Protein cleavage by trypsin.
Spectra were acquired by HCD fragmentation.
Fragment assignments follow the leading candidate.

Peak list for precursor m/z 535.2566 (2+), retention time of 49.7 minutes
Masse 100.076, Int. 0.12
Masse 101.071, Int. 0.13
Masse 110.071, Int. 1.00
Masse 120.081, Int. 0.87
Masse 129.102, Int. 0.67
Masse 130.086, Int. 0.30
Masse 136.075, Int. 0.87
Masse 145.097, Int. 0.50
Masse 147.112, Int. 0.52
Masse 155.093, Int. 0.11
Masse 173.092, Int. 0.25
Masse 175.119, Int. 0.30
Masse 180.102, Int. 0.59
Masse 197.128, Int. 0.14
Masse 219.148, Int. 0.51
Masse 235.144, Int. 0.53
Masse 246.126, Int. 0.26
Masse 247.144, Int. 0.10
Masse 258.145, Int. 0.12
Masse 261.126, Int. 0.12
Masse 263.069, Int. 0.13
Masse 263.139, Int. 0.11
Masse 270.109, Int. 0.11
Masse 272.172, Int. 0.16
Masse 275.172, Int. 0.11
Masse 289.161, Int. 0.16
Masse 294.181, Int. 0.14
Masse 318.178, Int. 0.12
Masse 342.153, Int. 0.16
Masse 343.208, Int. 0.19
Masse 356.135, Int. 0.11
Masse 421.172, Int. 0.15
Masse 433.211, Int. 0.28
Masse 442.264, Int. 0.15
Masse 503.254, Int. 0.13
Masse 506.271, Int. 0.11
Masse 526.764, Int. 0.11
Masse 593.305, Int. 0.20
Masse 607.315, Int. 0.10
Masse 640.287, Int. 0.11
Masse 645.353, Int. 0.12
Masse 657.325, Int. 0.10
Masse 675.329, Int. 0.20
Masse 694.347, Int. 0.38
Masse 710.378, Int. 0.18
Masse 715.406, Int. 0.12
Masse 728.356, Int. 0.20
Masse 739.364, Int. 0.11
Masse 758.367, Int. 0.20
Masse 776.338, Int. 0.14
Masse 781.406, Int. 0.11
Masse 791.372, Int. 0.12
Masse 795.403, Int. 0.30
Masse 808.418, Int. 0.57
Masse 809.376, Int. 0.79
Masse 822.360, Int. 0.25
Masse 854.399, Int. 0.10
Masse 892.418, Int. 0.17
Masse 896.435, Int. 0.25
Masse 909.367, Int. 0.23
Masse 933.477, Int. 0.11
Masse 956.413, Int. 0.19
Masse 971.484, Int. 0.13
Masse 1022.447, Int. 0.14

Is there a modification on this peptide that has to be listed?
No, nothing to report.

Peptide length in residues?
Residue count: 9.

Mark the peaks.
147.112 y1 +K | 294.181 y2 +F | 657.325 y5 +YEA | 728.356 y6 +A | 433.211 y7²⁺ +H | 342.153 b3 +FGH | 776.338 b7 | 129.102 y1-H2O | 130.086 y1-NH3 | 640.287 y5-NH3 | 110.071 Imm-H | 120.081 Imm-F | 136.075 Imm-Y

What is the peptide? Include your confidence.
FGHAYEAFK (prob. 0.99)

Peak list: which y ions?
y1, y2, y5, y6 and y7.

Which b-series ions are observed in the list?
b3 and b7.

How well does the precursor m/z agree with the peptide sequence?
The m/z should be 535.2587 in theory, so the error is -4.0 ppm.

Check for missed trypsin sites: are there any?
No, none.